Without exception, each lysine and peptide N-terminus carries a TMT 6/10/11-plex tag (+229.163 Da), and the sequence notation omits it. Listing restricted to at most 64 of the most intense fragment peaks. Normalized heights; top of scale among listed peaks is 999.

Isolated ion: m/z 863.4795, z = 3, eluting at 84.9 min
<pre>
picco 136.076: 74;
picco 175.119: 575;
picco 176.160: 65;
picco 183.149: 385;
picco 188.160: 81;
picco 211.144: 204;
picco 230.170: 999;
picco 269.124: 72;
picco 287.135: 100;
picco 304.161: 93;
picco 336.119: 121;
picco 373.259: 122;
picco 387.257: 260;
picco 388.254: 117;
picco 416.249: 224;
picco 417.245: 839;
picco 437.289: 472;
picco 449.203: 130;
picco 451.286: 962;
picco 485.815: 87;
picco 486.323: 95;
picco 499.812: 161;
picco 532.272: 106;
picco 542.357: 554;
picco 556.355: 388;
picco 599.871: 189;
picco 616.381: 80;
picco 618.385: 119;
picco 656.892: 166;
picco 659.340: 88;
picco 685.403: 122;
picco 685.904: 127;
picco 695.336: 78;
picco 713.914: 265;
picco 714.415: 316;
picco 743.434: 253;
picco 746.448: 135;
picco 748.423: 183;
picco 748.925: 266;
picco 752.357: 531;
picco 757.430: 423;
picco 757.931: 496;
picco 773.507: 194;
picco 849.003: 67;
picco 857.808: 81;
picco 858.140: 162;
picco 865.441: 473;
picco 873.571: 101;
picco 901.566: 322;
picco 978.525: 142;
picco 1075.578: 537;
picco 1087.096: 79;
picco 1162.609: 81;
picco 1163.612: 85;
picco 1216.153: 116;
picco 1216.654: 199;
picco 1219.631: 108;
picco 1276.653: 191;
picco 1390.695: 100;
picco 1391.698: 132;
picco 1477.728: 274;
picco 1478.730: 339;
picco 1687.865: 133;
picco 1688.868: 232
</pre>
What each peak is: 175.119 [y1 +R], 304.161 [y2 +E], 417.245 [y3 +I], 532.272 [y4 +D], 695.336 [y5 +Y], 752.357 [y6 +G], 865.441 [y7 +I], 978.525 [y8 +I], 1075.578 [y9 +P], 1162.609 [y10 +S], 1219.631 [y11 +G], 1276.653 [y12 +G], 1390.695 [y13 +N], 1477.728 [y14 +S], 1687.865 [y16 +PI], 1087.096 [y18(2+) +KQ], 416.249 [b1 +W], 773.507 [b2 +K], 387.257 [b2(2+)], 901.566 [b3 +Q], 451.286 [b3(2+)], 499.812 [b4(2+) +P], 556.355 [b5(2+) +I], 599.871 [b6(2+) +S], 656.892 [b7(2+) +N], 685.403 [b8(2+) +G], 713.914 [b9(2+) +G], 757.430 [b10(2+) +S], 287.135 [y2-NH3], 748.423 [b10-H2O(2+)], 388.254 [a1], 873.571 [a3], 857.808 [precursor-NH3(3+)], 183.149 [internal-PI-CO], 211.144 [internal-PI], 336.119 [internal-GYD], 449.203 [internal-IGYD], 486.323 [internal-KQ], 659.340 [internal-PIIGYD], 136.076 [imm(Y)], 230.170 [whole tag], 685.904 [b8(2+) isotope], 714.415 [b9(2+) isotope], 748.925 [b10-H2O(2+) isotope], 757.931 [b10(2+) isotope], 858.140 [precursor-NH3(3+) isotope], 1163.612 [y10 isotope], 1391.698 [y13 isotope], 1478.730 [y14 isotope], 1688.868 [y16 isotope]
Interpretation: WKQPISNGGSPIIGYDIER
Reliability: high
Modified residues: only the fixed ones
Precursor mass error: +0.1 ppm
Matched intensity: 84%
Bonds covered: 18 of 18
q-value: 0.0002
Protein: Bent, isoform F (bt, D1YSG0)
Location: 6082-6100
Order taken from the database: none

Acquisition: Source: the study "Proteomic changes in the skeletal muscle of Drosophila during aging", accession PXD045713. Organism of origin: Drosophila melanogaster. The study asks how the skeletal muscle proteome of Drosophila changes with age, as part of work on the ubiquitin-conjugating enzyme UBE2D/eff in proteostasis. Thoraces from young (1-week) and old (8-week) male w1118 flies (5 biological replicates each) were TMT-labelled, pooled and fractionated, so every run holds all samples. Sample details: run type: fraction series; strain: w1118; material: thorax (skeletal muscle), male; mixed conditions: age 1 week and 8 weeks; fraction: 8. Digested with trypsin. The spectra come from Orbitrap Fusion, and fragmentation was by HCD.